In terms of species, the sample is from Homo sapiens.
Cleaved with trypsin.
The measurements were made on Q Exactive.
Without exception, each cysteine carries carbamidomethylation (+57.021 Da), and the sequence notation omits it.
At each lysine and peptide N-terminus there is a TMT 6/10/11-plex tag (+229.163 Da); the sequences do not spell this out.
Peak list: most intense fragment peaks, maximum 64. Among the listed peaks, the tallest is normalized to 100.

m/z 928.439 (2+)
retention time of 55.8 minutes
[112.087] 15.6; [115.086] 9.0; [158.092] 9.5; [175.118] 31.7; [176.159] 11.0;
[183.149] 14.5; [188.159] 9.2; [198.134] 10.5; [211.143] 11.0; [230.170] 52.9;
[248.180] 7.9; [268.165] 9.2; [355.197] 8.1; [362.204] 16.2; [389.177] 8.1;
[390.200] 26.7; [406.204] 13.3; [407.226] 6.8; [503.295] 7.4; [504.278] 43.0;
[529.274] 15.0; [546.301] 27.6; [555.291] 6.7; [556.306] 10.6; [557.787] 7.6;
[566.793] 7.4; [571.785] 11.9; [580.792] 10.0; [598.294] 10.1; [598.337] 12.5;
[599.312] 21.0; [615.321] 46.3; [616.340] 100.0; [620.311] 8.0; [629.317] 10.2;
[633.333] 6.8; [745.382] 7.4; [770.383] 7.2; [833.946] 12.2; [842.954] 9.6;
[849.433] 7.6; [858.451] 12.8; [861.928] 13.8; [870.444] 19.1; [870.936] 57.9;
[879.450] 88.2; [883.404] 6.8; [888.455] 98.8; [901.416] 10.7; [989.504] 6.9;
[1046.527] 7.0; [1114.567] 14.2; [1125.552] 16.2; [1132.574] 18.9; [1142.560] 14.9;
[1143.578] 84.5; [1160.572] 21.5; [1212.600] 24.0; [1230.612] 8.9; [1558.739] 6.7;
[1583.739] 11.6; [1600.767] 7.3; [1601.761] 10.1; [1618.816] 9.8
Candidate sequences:
1. CRS(ph)PGMLEPLGSSR [high]
Elemental formula: C70[13C]4H128N22[15N]O26PS2; Intensity explained: 54%; Backbone bonds with an ion: 9 of 13; Species: Homo sapiens; Measured neutral mass: 1854.863 Da; Residues whose order the peaks leave open: M6-L7, P9-L10, G11-S13
Marked peaks: R-NH3 immonium = 112.087, y1-NH3 = 158.092, y1 = 175.118, int. PL-CO = 183.149, int. PL = 211.143, tag ion = 230.170, int. PLG = 268.165, int. PLGS = 355.197, a1 = 362.204, y4-NH3 = 389.177, b1 = 390.200, y4 = 406.204, b2-NH3 = 529.274, b2 = 546.301, b8-H3PO4++ = 571.785, y6-NH3 = 599.312, b3-H3PO4 = 615.321, y6 = 616.340, b9-H3PO4++ = 620.311, y7 = 745.382, prec-H3PO4++ = 879.450, y9 = 989.504, y10 = 1046.527, b8-H3PO4 = 1142.560, y11 = 1143.578, y12-H3PO4 = 1212.600